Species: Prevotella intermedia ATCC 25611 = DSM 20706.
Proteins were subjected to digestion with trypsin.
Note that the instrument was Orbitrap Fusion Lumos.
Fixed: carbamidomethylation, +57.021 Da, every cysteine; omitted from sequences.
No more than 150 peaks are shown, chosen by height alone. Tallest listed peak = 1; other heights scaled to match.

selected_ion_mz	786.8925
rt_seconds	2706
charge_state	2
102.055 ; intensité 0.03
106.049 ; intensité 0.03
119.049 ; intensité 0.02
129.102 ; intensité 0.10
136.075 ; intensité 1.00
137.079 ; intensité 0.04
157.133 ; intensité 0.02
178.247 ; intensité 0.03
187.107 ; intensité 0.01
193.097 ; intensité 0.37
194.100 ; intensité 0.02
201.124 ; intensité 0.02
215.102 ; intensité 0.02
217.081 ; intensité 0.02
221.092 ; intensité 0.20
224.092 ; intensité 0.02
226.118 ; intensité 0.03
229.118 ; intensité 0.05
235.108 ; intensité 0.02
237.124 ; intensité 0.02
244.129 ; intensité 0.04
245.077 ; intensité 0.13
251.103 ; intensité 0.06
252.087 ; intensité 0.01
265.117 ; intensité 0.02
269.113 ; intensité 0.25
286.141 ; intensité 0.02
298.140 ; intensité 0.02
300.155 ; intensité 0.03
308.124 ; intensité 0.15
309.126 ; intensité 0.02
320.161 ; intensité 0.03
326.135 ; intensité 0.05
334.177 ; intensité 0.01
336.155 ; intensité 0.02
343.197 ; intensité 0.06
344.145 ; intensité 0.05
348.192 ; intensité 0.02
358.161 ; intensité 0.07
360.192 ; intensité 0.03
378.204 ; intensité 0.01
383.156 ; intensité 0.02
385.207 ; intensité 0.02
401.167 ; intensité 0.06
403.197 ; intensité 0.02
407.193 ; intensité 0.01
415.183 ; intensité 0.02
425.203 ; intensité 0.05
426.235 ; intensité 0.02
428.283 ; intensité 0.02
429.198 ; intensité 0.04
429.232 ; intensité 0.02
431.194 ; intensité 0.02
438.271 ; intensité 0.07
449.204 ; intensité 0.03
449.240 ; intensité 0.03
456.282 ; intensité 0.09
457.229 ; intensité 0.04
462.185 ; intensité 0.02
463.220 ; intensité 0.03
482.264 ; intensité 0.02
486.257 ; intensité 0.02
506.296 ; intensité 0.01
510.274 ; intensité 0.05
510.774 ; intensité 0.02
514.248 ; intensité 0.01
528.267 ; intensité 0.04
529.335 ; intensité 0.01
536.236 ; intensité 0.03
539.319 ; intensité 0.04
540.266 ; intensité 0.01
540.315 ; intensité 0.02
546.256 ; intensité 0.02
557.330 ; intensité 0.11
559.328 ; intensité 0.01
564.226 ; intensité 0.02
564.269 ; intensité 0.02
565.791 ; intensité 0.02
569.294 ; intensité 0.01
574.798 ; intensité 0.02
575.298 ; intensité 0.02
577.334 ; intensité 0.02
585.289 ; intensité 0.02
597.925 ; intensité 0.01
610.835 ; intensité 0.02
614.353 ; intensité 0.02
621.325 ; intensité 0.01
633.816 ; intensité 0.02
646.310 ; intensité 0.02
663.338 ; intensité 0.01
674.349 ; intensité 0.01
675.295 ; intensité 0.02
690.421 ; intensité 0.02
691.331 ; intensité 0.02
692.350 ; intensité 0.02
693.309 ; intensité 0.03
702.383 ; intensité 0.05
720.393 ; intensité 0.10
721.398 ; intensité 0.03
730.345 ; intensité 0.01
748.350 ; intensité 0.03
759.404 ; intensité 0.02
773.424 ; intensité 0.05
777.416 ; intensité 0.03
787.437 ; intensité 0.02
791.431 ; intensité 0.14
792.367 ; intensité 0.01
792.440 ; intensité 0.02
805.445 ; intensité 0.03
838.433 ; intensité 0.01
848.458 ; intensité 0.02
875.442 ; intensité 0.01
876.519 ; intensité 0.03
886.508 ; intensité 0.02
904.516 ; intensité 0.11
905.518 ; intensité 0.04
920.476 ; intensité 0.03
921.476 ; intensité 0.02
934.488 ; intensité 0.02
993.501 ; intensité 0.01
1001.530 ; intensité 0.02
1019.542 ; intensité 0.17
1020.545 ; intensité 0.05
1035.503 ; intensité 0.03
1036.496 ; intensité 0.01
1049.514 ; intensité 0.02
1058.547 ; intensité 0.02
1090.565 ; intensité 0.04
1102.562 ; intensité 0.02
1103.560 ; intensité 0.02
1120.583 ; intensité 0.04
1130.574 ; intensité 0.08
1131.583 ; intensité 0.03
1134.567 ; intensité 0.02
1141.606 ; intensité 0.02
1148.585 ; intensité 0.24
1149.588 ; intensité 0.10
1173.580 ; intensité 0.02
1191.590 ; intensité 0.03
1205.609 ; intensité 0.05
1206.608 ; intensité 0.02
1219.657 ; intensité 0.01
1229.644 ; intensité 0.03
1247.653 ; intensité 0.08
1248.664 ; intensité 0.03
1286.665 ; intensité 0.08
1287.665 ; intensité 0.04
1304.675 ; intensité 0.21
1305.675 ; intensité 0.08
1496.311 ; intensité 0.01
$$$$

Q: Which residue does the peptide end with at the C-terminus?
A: It is serine (S).

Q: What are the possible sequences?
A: VDKLTYALDEVGYS
Chance of being right: 99%

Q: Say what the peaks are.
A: imm(Y) (136.08); internal GY-CO (193.10); y_2 (269.11); b_10 (1148.59); b_12 (1304.68); internal GY (221.09); b_9 (1019.54); y_3-H2O (308.12); b_7 (791.43); internal DE (245.08); b_8 (904.52); b_5 (557.33); b_6 (720.39); b_10+i (1149.59); b_4 (456.28); b_12-H2O (1286.67); b_10-H2O (1130.57); b_12+i (1305.68); b_11 (1247.65); b_4-H2O (438.27); internal LDE (358.16); y_2-H2O (251.10); internal DEVG (401.17); b_3 (343.20); y_3 (326.14); b_9^2 (510.27); internal LD (229.12); internal DEV (344.15); b_7-H2O (773.42); y_4 (425.20); b_9+i (1020.55); b_6-H2O (702.38); b_5-H2O (539.32); internal ALDE (429.20); a_10 (1120.58); internal LDEV (457.23); imm(Y)+i (137.08); b_8+i (905.52); b_12-H2O+i (1287.67); internal DK (244.13); imm(E) (102.06); y_1 (106.05); internal LTYA (449.24); internal VGY (320.16); internal ALD (300.16); internal YALD (463.22); b_6+i (721.40); y_5-H2O (536.24); b_10-H2O+i (1131.58); b_11+i (1248.66); b_11-H2O (1229.64); internal LTY-H2O (360.19); a_8 (876.52); internal EVGY (449.20); internal GY-CO+i (194.10); internal DE-CO (217.08); internal TYA (336.16); b_8-H2O (886.51); b_7+i (792.44); b_9^2+i (510.77); b_2 (215.10); b_9-H2O (1001.53); internal YA (235.11); internal YAL (348.19); internal TY-CO (237.12); internal TY (265.12); b_10-H2O^2 (565.79); internal LD-CO (201.12); b_10^2 (574.80); y_3-H2O+i (309.13); internal EVG (286.14); b_10^2+i (575.30); a_11 (1219.66); internal KLTY (506.30); internal LTY (378.20); a_5 (529.34); a_2 (187.11); y_4-H2O (407.19)

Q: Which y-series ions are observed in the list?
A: y1, y2, y3 and y4.

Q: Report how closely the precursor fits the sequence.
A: Error in ppm: -0.9 (calculated m/z 786.8932).